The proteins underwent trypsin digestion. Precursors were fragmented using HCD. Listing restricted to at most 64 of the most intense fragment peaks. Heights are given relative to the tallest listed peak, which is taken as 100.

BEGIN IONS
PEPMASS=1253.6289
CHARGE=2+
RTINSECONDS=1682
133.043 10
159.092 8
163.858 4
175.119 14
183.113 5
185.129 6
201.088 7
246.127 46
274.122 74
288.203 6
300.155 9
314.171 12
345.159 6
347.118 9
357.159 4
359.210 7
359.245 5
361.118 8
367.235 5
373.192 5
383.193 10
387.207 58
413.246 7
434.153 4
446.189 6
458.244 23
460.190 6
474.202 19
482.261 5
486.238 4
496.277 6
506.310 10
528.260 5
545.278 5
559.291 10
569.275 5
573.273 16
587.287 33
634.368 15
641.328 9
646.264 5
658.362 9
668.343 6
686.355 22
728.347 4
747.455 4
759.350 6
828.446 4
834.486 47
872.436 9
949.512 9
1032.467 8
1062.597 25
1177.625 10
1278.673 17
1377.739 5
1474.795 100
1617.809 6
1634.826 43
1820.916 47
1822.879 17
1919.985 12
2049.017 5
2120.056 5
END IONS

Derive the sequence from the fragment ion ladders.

The precursor appears at m/z 1253.6289 with charge 2+; its neutral mass is 2505.243 Da.

Here is the y series, read from the C-terminus and starting from water plus a proton (19.018):
y1 175.119: +156.101 = R
y2 288.203: +113.084 = L/I
y3 359.245: +71.042 = A
y4 506.310: +147.065 = F
y5 634.368: +128.058 = Q
y6 747.455: +113.087 = L/I
y7 834.486: +87.031 = S
y8 949.512: +115.026 = D
y9 1062.597: +113.085 = L/I
y10 1177.625: +115.028 = D
y11 1278.673: +101.048 = T
y12 1377.739: +99.066 = V
y13 1474.795: +97.056 = P
y14 1634.826: +160.031 = C(+57.02)
y15 1820.916: +186.090 = W
y16 1919.985: +99.069 = V
y17 2049.017: +129.032 = E
y18 2120.056: +71.039 = A
What is left from the last y ion to MH+: 386.19 = a stretch that the mass alone does not identify

With a proton (1.007) as the starting point, the b ladder from the N-terminus reads:
b2 274.122: +273.115 = maybe C(+57.02) + L/I, or S + W; order not shown
b3 387.207: +113.085 = L/I
b4 458.244: +71.037 = A
b5 587.287: +129.043 = E
b6 686.355: +99.068 = V
b7 872.436: +186.081 = W
b8 1032.467: +160.031 = C(+57.02)

Partial sequence: <273.115>LAEVWC[+57.0215]PVTDLDSLQFALR. L = Leu or Ile.

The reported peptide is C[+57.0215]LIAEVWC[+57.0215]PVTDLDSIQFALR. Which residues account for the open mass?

C[+57.0215]L weighs 273.115, for the gap of 273.115.
Its calculated mass is 2505.240 Da, and the precursor gives 2505.243.

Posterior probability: 0.99
Ions assigned:
133.043  a(1)
159.092  imm. W
175.119  y(1)
185.129  internal IA
201.088  internal AE
246.127  a(2)
274.122  b(2)
288.203  y(2)
300.155  internal AEV
314.171  internal IAE
347.118  internal WC[+57.0215]
357.159  internal C[+57.0215]PV
359.210  a(3)
359.245  y(3)
387.207  b(3)
446.189  internal VWC[+57.0215]
458.244  b(4)
486.238  internal AEVW
506.310  y(4)
559.291  a(5)
569.275  b(5)-H2O
587.287  b(5)
634.368  y(5)
658.362  a(6)
668.343  b(6)-H2O
686.355  b(6)
747.455  y(6)
834.486  y(7)
872.436  b(7)
949.512  y(8)
1032.467  b(8)
1062.597  y(9)
1177.625  y(10)
1278.673  y(11)
1377.739  y(12)
1474.795  y(13)
1617.809  y(14)-NH3
1634.826  y(14)
1820.916  y(15)
1919.985  y(16)
2049.017  y(17)
2120.056  y(18)